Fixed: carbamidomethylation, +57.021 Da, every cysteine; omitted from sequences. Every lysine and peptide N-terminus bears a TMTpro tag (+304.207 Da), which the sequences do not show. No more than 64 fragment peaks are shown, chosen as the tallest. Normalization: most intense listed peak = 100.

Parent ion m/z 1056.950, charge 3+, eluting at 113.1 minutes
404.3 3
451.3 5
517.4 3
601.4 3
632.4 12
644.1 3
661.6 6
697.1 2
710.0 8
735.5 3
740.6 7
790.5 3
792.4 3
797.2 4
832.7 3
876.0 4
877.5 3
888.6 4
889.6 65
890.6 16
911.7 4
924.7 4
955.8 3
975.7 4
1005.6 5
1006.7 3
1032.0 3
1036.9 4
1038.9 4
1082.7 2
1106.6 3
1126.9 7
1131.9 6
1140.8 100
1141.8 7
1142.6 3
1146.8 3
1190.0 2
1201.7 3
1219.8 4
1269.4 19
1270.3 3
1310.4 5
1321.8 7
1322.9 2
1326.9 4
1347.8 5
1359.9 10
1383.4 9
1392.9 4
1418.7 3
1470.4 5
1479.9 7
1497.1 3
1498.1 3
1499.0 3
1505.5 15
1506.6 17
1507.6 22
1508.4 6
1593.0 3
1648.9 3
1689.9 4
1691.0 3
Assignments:
- 451.3: y(1) +K
- 735.5: y(4) +GQV
- 792.4: y(5) +G
- 889.6: y(6) +P
- 1321.8: y(7) +K
- 1392.9: y(8) +A
- 697.1: y(8)++
- 1479.9: y(9) +S
- 1593.0: y(10) +L
- 797.2: y(10)++
- 876.0: y(12)++ +SA
- 911.7: y(13)++ +A
- 975.7: y(14)++ +Q
- 1082.7: y(16)++ +TL
- 1146.8: y(18)++ +GA
- 1269.4: y(21)++ +GTS
- 1326.9: y(22)++ +D
- 1383.4: y(23)++ +I
- 404.3: b(1) +V
- 517.4: b(2) +I
- 632.4: b(3) +D
- 790.5: b(5) +GT
- 877.5: b(6) +S
- 1005.6: b(8) +GA
- 1106.6: b(9) +T
- 1219.8: b(10) +L
- 1347.8: b(11) +Q
- 1418.7: b(12) +A
- 710.0: b(12)++
- 1689.9: b(15) +SAL
- 924.7: b(17)++ +SA
- 1140.8: b(18)++ +K
- 1310.4: b(22)++
- 1359.9: b(23)++ +V
- 1201.7: b(10)-H2O
- 890.6: y(6) M+1
- 1006.7: b(8) M+1
- 1322.9: y(7) M+1
- 1691.0: b(15) M+1
Putative IDs:
- VIDGTSGATLQASALSAKPGGQVK (prob. 99%)
Molecular formula: C120[13C]21H241N31[15N]6O43
Monoisotopic mass: 3167.8336 Da
Share of listed intensity explained: 71%
Bond coverage: 19 of 23
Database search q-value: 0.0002
Organism: Homo sapiens
Order not fixed by the main ion series: G4-T5, G7-A8, S13-A14, G21-Q22

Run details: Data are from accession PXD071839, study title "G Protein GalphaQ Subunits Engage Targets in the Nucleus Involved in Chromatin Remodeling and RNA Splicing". Species: Homo sapiens. The sample: strain: HEK293A; material: cells; extract: streptavidin pulldown of biotinylated proteins; multiplexed conditions: Galphaq(Q209L)-TurboID, Galphaq(wild type)-TurboID, TurboID-CaaX control. Proteolysis: trypsin. Acquisition: CID on Orbitrap Fusion. Fragment tolerance: 0.5 m/z.